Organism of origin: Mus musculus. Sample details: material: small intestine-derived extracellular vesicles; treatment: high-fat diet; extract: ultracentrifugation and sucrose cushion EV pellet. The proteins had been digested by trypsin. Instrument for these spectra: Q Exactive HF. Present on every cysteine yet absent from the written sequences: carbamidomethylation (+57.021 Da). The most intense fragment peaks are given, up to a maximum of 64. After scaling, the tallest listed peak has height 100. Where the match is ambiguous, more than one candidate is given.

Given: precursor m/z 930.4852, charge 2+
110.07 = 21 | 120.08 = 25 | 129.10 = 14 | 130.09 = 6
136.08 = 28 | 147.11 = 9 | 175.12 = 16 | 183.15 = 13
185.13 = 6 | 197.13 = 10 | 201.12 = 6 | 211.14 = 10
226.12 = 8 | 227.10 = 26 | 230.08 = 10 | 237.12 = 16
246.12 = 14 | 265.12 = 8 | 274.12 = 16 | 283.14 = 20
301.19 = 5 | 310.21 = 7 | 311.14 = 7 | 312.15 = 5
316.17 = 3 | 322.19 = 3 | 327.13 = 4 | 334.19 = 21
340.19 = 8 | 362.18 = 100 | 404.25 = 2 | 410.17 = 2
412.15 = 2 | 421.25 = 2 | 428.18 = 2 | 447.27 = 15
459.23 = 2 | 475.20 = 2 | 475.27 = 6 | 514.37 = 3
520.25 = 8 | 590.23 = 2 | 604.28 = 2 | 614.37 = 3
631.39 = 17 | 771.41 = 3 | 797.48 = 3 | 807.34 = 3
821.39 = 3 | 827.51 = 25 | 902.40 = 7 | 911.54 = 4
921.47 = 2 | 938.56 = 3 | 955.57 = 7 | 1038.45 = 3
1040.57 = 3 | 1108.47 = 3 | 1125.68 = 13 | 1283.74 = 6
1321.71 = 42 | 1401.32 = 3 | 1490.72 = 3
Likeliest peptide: [Gln->pyro-Glu]-QLHIPTM[Oxidation]ENGPELILR
How sure: fairly high, 90%
Precursor error: -2.8 ppm | Bonds covered: 7 of 15 | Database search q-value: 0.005 | Species: Mus musculus | Precursor neutral mass: 1858.956 Da | Residues whose order the peaks leave open: Q1-H3, P5-M7, G10-E12
Labelled peaks: 110.07 -> immonium H, 175.12 -> y1, 197.13 -> a2, 334.19 -> a3, 340.19 -> PEL internal, 362.18 -> b3, 447.27 -> a4, 459.23 -> IPTM[Oxidation] internal, 475.27 -> b4, 514.37 -> y4, 797.48 -> y7, 911.54 -> y8, 1040.57 -> y9, 1321.71 -> y12-CH4SO